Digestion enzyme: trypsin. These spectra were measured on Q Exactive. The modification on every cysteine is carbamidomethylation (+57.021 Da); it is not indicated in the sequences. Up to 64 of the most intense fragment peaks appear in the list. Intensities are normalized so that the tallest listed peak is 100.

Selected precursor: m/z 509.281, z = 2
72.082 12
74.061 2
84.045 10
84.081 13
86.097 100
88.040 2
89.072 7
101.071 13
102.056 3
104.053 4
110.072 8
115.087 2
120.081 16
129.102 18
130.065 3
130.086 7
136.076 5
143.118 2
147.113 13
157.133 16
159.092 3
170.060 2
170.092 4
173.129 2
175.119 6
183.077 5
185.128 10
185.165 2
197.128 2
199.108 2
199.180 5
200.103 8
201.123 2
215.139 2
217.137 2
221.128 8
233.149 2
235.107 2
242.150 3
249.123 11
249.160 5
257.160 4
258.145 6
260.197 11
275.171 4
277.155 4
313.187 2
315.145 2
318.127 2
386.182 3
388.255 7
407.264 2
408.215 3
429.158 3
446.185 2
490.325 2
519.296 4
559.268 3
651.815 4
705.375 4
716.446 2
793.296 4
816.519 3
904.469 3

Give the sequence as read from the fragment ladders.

Taking the precursor at m/z 509.281 with its charge of 2+, we get a neutral mass of 1016.547 Da.

The y-ion series, read from the C-terminus, with a start of 19.018 (water plus a proton):
y1 147.113: +128.095 = K
y2 275.171: +128.058 = Q
y3 388.255: +113.084 = L/I
y4 519.296: +131.041 = M
y5 705.375: +186.079 = W
y7 904.469: +199.094 = a gap that may be A + Q (this step gives no order)
From the final y ion to the full peptide (MH+): 113.09 = L/I

The b series is read from the N-terminus and starts from a proton (1.007):
b2 185.128: +184.121 = a gap that may be A + L/I (this step gives no order)
b3 313.187: +128.059 = Q

Between the cleavages of b 185.128 and y 904.469, by the precursor mass: 71.04 = A

IAQWMIQK is the matched peptide, and its calculated mass is 1016.548 Da. These steps cannot tell L from I.

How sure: high, 99%
Explained peaks: 86.097 (L/I immonium) | 129.102 (y1-H2O) | 157.133 (a2) | 101.071 (Q immonium) | 84.081 (K-NH3 immonium) | 147.113 (y1) | 84.045 (Q-NH3 immonium) | 185.128 (b2) | 200.103 (AQ internal) | 130.086 (y1-NH3) | 388.255 (y3) | 258.145 (y2-NH3) | 104.053 (M immonium) | 705.375 (y5) | 519.296 (y4) | 257.160 (y2-H2O) | 275.171 (y2) | 242.150 (IQ internal) | 904.469 (y7) | 386.182 (AQW internal) | 159.092 (W immonium) | 559.268 (QWMI internal) | 313.187 (b3) | 446.185 (QWM internal) | 318.127 (WM internal) | 315.145 (QW internal)